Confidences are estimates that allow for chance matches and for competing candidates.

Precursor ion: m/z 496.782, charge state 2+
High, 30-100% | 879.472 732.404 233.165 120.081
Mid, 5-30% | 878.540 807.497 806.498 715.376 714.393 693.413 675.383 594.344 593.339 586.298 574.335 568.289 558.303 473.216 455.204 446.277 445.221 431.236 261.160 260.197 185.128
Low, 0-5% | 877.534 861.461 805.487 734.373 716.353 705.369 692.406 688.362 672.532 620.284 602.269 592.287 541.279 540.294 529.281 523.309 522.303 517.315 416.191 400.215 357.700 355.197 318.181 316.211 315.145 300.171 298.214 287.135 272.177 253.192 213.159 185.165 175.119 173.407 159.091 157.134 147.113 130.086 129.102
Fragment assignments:
- y1+ +K, 147.113
- y2+ +I, 260.197
- y3+ +W, 446.277
- y4+ +A, 517.315
- y5+ +G, 574.335
- y6+ +T, 675.383
- y7+ +G, 732.404
- y8+ +F, 879.472
- b2+ +LF, 261.160
- b3+ +G, 318.181
- y1-H2O+, 129.102
- y1-NH3+, 130.086
- y7-H2O+, 714.393
- y7-NH3+, 715.376
- y7-H2O++, 357.700
- y8-H2O+, 861.461
- y8-H2O++, 431.236
- b3-H2O+, 300.171
- b6-H2O+, 529.281
- a2+, 233.165
- int. GTGA, 287.135
- int. GAW, 315.145
- int. TGAW, 416.191
- imm(F), 120.081
- imm(W), 159.091
Best hit: LFGTGAWIK
Estimated confidence: 0.99
Modified residues: none; Elemental formula: C49H73N11O11; Calculated mass: 991.5491 Da; Share of listed intensity explained: 69%; Bonds covered: 8 of 8; Organism: Ferrimicrobium acidiphilum; Observed mass: 991.549 Da; Order not fixed by the main ion series: none

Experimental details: The sample was sourced from Ferrimicrobium acidiphilum DSM 19497. Experimental condition: strain: DSM 19497; material: cells. Proteins were subjected to digestion with trypsin. MS2 spectra: HCD, acquired on Orbitrap Fusion.